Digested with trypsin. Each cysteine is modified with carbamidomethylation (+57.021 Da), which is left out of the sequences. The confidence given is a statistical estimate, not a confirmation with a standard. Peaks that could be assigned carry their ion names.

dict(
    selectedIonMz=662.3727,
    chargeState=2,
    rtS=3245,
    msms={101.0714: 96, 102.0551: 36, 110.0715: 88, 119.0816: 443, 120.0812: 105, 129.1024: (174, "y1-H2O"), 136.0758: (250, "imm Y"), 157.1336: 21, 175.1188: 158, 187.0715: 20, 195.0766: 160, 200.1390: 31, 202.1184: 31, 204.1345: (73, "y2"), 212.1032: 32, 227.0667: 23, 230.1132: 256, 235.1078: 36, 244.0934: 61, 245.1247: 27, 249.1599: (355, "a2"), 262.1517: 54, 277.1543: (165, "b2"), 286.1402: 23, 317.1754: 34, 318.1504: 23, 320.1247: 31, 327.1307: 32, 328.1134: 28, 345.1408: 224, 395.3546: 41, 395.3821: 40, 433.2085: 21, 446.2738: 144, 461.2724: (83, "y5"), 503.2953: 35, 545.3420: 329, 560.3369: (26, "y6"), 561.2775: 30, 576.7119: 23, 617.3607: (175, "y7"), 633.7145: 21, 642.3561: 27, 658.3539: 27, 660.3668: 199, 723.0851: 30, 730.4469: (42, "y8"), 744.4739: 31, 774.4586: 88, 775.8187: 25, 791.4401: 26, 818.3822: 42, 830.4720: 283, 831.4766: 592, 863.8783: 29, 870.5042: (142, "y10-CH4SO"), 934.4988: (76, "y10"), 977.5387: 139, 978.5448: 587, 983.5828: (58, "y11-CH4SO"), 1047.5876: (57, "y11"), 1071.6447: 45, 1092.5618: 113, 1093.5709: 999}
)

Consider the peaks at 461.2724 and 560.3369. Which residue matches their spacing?
Gap of 99.0645 observed, consistent with residue mass 99.0684 for valine (V).

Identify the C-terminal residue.
Lysine, K.

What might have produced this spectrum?
IYLGM[+15.9949]LGVGTVGK (99%)
Probably co-isolated: TQDFGIDVAISR (2+), giving 175.1188 y1 | 230.1132 b2 | 262.1517 y2 | 345.1408 b3 | 446.2738 y4 | 545.3420 y5 | 660.3668 y6 | 830.4720 y8 | 977.5387 y9 | 1092.5618 y10